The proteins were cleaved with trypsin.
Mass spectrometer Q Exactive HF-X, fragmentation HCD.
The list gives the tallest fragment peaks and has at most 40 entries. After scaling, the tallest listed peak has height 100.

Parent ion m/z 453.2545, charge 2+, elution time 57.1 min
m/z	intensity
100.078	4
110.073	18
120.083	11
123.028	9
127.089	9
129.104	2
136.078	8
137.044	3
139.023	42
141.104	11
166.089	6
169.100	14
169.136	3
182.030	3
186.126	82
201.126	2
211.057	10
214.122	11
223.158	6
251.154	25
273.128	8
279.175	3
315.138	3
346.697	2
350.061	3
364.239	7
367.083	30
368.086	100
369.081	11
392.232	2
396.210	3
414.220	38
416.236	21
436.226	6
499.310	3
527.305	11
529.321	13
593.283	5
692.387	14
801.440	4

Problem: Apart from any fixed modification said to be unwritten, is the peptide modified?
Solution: No modification to report.

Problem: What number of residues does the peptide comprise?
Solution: It has 7 residues.

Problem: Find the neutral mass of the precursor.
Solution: (m/z − 1.00728) × 2 = 904.494 Da.

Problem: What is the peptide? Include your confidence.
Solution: NVYLHLF [98%]

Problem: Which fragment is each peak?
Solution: a2 186.126, int YLH 414.220, y3 416.236, H immonium 110.073, y5 692.387, y4 529.321, int YLHL 527.305, F immonium 120.083, b2 214.122, Y immonium 136.078, int LHL 364.239, y1 166.089, y2 279.175, y5^2 346.697

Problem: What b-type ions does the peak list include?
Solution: b2.

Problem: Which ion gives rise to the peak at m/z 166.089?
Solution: For m/z 166.089, the assignment is y1: the last residue (F), charge 1+.